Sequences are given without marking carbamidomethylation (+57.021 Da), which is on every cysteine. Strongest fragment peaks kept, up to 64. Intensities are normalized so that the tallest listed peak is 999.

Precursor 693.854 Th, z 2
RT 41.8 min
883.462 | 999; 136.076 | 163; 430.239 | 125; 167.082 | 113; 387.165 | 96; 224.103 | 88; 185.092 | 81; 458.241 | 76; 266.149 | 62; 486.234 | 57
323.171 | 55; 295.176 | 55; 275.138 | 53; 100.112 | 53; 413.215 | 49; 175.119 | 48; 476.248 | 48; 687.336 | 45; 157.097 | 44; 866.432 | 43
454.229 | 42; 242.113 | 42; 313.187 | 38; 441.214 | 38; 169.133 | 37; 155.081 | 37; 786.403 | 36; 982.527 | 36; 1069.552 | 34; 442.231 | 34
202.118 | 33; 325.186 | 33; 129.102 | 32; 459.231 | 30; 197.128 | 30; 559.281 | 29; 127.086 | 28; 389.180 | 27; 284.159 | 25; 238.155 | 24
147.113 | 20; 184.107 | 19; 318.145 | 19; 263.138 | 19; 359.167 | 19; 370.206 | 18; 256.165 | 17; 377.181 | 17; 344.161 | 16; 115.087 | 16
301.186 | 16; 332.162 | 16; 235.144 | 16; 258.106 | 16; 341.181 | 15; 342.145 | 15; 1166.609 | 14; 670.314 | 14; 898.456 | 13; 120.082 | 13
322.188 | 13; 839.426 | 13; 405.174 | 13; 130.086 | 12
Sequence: YGPSVPVQEPTGR (99%)
Formula: C61H95N17O20
Explained intensity: 75%
Order not shown by the fragments: Y1-G2, P10-G12
Peak identities:
* 175.12 = y1+
* 430.24 = y4+
* 559.28 = y5+
* 687.34 = y6+
* 786.40 = y7+
* 883.46 = y8+
* 442.23 = y8++
* 982.53 = y9+
* 1069.55 = y10+
* 1166.61 = y11+
* 318.15 = b3+
* 405.17 = b4+
* 413.22 = y4-NH3+
* 670.31 = y6-NH3+
* 866.43 = y8-NH3+
* 387.17 = b4-H2O+
* 486.23 = b5-H2O+
* 377.18 = a4+
* 127.09 = internal-GP-CO
* 155.08 = internal-GP
* 157.10 = internal-PS-CO
* 167.08 = internal-PS-H2O
* 169.13 = internal-VP-CO
* 185.09 = internal-PS
* 197.13 = internal-VP
* 224.10 = internal-GPS-H2O
* 242.11 = internal-GPS
* 258.11 = internal-QE
* 266.15 = internal-PSV-H2O
* 284.16 = internal-PSV
* 325.19 = internal-PVQ
* 341.18 = internal-GPSV
* 454.23 = internal-PVQE
* 136.08 = Y immonium

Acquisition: Digestion protease: trypsin. Instrument: Q Exactive; fragmentation: HCD.